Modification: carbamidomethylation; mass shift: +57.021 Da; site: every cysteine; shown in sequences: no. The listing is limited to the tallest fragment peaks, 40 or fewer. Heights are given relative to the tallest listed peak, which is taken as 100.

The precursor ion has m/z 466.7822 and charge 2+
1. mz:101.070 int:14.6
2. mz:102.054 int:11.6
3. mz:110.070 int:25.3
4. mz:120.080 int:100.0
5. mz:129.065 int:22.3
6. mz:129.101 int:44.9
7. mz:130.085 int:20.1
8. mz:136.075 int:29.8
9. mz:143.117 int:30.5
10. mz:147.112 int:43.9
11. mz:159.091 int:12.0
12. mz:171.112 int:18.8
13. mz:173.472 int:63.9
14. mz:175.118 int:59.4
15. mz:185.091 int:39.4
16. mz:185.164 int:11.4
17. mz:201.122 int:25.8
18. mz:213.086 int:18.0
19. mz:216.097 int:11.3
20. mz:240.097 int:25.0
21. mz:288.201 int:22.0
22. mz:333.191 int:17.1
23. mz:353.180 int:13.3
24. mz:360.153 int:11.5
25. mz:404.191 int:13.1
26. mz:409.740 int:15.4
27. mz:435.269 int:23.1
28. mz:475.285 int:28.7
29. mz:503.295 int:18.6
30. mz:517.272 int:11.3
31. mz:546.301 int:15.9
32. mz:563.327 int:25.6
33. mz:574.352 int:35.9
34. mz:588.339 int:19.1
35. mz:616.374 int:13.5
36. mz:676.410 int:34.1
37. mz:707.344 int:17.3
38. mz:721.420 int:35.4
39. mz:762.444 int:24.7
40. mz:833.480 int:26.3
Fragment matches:
ion	m/z
y(1) +K	147.112
y(6)	762.444
y(7) +A	833.480
b(2) +VA	171.112
y(1)-H2O	129.101
y(1)-NH3	130.085
a(2)	143.117
int FQQ	404.191
imm(Q)	101.070
imm(F)	120.080
Proposed sequence: VAFQQLVK
Probability correct: 90%
Modifications: none
Cleavages seen: 3 of 7
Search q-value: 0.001
Neutral mass: 931.550 Da
Residues whose order the peaks leave open: F3-V7
Looks chimeric with: DPFVTNIK (2+, m/z 467.26): b(2) 213.086, b(3) 360.153, y(4) 475.285, y(5) 574.352, y(6) 721.420

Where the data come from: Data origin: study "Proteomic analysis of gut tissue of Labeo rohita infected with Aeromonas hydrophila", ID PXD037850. The biological source of the sample is Labeo rohita. SDS lysis, FASP trypsin digestion, C18 tip cleanup; 1 ug peptides on Easy-nLC 1200 with Orbitrap Fusion, 120 min gradient, DDA, label-free quantification. Experimental condition: material: intestine tissue; treatment: vehicle (PBS injection); time: 48 hours post infection. The peptides result from digestion with trypsin. Fragmentation by HCD; spectra measured on Orbitrap Fusion.